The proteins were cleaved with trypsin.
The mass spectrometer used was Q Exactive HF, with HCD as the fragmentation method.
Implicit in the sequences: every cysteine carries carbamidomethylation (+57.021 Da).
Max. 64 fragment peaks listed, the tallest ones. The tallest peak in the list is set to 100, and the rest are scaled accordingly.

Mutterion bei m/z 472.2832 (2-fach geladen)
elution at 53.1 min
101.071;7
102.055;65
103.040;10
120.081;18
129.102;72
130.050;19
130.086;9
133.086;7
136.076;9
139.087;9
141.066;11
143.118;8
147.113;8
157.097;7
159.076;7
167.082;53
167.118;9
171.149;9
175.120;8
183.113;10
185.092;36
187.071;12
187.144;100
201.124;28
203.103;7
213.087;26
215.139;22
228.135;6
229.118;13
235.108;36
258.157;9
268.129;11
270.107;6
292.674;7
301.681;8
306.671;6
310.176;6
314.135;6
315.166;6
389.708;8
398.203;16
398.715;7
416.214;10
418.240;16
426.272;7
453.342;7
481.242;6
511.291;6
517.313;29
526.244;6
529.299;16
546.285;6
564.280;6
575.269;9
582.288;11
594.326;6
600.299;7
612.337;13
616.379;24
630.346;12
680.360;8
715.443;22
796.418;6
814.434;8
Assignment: EVVVVSGVR (almost certain, 99%)
Modified residues: none; Monoisotopic mass: 942.5498 Da; Error: +2.1 ppm; Bond coverage: 5 of 8; Observed mass: 942.552 Da; Residues the ladder does not order: E1-V2, S6-V8
Explained peaks: 102.055 [a1] | 175.120 [y1] | 201.124 [a2] | 229.118 [b2] | 310.176 [b3-H2O] | 418.240 [y4] | 517.313 [y5] | 616.379 [y6] | 715.443 [y7]